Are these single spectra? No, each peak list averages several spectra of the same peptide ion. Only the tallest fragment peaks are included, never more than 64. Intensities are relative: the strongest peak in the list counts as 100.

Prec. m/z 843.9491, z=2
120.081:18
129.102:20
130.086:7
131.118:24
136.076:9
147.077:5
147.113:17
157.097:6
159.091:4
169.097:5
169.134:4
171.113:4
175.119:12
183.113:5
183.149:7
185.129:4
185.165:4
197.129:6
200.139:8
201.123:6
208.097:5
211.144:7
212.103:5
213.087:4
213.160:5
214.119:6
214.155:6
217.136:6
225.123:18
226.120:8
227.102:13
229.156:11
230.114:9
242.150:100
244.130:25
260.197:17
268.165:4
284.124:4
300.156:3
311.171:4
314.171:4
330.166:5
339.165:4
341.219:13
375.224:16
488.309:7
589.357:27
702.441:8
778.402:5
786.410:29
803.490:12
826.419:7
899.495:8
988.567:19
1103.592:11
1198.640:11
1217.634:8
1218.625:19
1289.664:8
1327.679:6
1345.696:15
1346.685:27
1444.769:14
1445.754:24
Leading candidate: IQVGAN[Deamidated]DGQTITIDLK - confident
Modified residues: deamidation on N6
Elemental formula: C72H123N19O27
Matched intensity: 54%
Bond coverage: 13 of 15
Assigned peaks: 129.102 = y1-H2O; 130.086 = y1-NH3; 147.113 = y1; 157.097 = internal VG; 212.103 = internal QT-H2O; 214.155 = a2; 225.123 = b2-NH3; 230.114 = internal QT; 242.150 = b2; 260.197 = y2; 330.166 = internal TID; 341.219 = b3; 375.224 = y3; 488.309 = y4; 589.357 = y5; 702.441 = y6; 778.402 = y15-H2O(2+); 803.490 = y7; 988.567 = y9; 1103.592 = y10; 1218.625 = y11; 1289.664 = y12; 1346.685 = y13; 1445.754 = y14

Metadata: Sample from Escherichia coli. Fragmentation: HCD.